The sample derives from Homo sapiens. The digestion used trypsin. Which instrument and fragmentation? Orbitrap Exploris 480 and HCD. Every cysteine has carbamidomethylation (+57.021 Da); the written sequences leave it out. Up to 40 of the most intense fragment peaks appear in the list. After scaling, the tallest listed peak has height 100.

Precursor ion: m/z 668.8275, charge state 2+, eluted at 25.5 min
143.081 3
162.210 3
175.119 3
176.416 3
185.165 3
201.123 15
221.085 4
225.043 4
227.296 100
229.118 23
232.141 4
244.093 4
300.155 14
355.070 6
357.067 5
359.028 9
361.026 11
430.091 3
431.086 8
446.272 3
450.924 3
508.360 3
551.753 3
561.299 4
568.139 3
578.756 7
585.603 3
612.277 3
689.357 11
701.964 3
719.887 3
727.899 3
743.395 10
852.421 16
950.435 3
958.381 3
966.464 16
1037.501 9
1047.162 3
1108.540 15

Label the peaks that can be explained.
175.119: y1
232.141: y2
446.272: y4
561.299: y5
689.357: y6
852.421: y7
966.464: y8
1037.501: y9
1108.540: y10
229.118: b2
300.155: b3
201.123: a2

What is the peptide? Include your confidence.
  VEAANYQDTIGR, probability 99%